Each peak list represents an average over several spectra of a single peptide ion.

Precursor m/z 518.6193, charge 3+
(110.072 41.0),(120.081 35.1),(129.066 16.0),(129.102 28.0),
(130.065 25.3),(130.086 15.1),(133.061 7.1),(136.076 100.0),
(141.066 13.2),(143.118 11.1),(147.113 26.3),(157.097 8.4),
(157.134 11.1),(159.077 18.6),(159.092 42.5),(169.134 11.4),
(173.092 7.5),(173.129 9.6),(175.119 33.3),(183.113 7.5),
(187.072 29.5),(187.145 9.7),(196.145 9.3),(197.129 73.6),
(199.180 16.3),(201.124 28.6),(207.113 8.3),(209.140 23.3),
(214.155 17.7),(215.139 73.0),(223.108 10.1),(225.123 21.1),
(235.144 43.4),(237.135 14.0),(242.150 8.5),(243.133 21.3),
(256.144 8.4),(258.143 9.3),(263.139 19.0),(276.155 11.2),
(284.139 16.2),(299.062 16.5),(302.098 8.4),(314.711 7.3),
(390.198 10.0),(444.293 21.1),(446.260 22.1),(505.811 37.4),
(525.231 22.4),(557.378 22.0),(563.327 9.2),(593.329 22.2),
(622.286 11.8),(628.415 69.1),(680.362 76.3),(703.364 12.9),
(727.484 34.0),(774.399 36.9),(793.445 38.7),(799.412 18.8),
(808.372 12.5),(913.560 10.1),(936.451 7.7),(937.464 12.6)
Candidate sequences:
- QLGEDPWVAIAK(pam)R 60%
- something else 40%
Identified fragments: 159.09 [W immonium] | 175.12 [y1] | 525.23 [b5-H2O] | 225.12 [b2-NH3] | 214.16 [a2] | 808.37 [b7-H2O] | 622.29 [b6-H2O] | 242.15 [b2]

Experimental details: organism=Escherichia coli. Peptide fragmentation: HCD.